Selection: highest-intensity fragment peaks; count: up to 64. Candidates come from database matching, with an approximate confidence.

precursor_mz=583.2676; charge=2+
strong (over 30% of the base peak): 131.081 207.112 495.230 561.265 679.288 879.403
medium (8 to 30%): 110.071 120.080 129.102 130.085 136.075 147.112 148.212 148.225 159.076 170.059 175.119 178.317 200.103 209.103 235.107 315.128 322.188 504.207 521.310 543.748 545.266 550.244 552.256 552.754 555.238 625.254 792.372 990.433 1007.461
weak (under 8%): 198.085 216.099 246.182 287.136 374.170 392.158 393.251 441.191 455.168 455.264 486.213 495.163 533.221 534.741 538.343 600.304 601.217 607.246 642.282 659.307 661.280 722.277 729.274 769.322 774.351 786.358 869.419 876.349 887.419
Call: SAQSLEC(nem)FR
Estimated confidence: very strong
Precursor error: -2.3 ppm
Backbone bonds with an ion: 7 of 8
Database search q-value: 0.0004
Measured neutral mass: 1164.521 Da
Interpreted peaks:
120.080 Imm-F
131.081 a2
159.076 b2
175.119 y1
200.103 internal-AQ
216.099 internal-QS
287.136 b3
322.188 y2
374.170 b4
495.230 y7-H2O 2+
533.221 y3-NH3
550.244 y3
661.280 y4-H2O
679.288 y4
792.372 y5
879.403 y6
990.433 y7-NH3
1007.461 y7

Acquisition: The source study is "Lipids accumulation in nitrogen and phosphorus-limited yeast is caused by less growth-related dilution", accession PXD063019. Species listed for the study: Yarrowia lipolytica and Rhodotorula toruloides. Proteolysis was carried out with trypsin. Fragmentation: HCD.